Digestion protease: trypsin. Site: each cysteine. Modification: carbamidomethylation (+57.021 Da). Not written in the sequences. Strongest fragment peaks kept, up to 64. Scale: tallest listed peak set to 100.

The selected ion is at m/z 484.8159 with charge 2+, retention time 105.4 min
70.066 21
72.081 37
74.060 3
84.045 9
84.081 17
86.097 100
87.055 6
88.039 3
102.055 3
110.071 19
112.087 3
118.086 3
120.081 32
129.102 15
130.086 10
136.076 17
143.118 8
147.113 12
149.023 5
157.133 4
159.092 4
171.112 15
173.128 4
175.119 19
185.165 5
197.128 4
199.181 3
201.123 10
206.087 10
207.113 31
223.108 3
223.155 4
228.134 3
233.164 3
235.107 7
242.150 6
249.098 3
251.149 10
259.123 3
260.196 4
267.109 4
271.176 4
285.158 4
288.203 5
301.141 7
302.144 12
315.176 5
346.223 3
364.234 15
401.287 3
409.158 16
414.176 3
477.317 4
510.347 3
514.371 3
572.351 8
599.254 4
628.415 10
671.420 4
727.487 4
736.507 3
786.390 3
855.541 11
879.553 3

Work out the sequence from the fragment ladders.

Neutral precursor mass: 967.617 Da, from m/z 484.8159 at charge 2+.

y fragments, read from the C-terminus, starting with one water and one proton (19.018):
y1 175.119: +156.101 = R
y2 288.203: +113.084 = L/I
y3 401.287: +113.084 = L/I
y4 514.371: +113.084 = L/I
y5 628.415: +114.044 = N
y6 727.487: +99.072 = V
y ion 855.541: +128.054 = a gap (could be Q, or A + G, in either order)
From: last y ion; to: whole peptide (MH+); difference: 113.08 = L/I

We read the b series from the N-terminus, starting from a proton (1.007):
b2 171.112: +170.105 = a gap (could be A + V, or G + L/I, in either order)
b3 242.150: +71.038 = A

From b 171.112, y 855.541 and the neutral mass: 57.02 = G

Record: peptide LGAVNLLLR, matched; mass 967.618 Da, calculated. Caveat: nothing in these steps tells L from I.

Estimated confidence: almost certain
Fragment assignments:
- immonium V, 72.081
- immonium L/I, 86.097
- immonium N, 87.055
- immonium R-17, 112.087
- a2, 143.118
- b2, 171.112
- y1, 175.119
- int(GAV), 228.134
- b3, 242.150
- y2-17, 271.176
- y2, 288.203
- y3, 401.287
- y4, 514.371
- y5, 628.415
- y6, 727.487
- y8, 855.541
Likely interfering peptide: EHFANLAVNAVLR (3+, m/z 485.27): b2 267.109, b3 414.176, y5 572.351, b5 599.254, y6 671.420